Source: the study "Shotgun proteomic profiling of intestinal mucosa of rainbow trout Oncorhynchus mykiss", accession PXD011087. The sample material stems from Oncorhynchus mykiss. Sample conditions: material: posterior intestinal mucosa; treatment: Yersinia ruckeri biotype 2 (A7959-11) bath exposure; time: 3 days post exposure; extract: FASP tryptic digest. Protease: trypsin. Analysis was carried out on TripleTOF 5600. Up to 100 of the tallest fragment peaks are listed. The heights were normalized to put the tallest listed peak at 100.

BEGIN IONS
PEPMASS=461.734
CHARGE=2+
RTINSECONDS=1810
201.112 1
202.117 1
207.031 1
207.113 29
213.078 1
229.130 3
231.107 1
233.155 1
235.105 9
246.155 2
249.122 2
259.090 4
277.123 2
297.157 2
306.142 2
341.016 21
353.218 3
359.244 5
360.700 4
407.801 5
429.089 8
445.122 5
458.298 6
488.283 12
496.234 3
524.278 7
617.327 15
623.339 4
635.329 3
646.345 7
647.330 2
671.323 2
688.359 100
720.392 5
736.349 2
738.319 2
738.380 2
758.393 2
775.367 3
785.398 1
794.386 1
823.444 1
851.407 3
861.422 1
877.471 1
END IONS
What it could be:
1) AYAEELAR 0.99
Formula: C40H63N11O14; Calculated monoisotopic mass: 921.4556 Da; Matched intensity: 61%; Bond coverage: 5 of 7; Measured neutral mass: 921.453 Da; Order not shown by the fragments: A1-Y2, A7-R8
Peak assignments:
a2	207.113
y2-17	229.130
b2	235.105
y2	246.155
int(EE)	259.090
b3	306.142
y3	359.244
y4	488.283
y5	617.327
y6-17	671.323
y6	688.359